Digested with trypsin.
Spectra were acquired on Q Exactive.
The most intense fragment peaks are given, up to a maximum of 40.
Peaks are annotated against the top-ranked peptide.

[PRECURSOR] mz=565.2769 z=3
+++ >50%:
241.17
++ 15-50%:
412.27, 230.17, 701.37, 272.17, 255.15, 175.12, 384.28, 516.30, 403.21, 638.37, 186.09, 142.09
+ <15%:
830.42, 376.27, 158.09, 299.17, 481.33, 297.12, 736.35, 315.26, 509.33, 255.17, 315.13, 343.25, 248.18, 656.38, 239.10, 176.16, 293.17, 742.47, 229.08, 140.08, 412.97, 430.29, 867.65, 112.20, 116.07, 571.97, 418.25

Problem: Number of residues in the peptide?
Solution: 12 residues.

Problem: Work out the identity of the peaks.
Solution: 412.27 is b2-H3PO4; 230.17 is tag ion; 701.37 is y6; 272.17 is y2; 255.15 is y2-NH3; 175.12 is y1; 516.30 is y4; 403.21 is y3; 638.37 is b4-H3PO4; 186.09 is int. GQ; 830.42 is y7; 158.09 is y1-NH3; 299.17 is int. GQL; 297.12 is int. QEG-H2O; 736.35 is b4; 315.26 is a1; 509.33 is b3-H3PO4; 315.13 is int. QEG; 343.25 is b1

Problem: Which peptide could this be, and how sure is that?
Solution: (tmt)-LS(ph)PEQEGQLMPR
Confidence: 99%

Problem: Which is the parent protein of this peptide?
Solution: Integrator complex subunit 1 (INTS1, Q8N201), residues 306 to 317.

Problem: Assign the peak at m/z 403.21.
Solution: m/z 403.21 corresponds to y3, i.e. the last 3 residues (MPR), charge 1+.

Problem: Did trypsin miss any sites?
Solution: Missed sites: 0.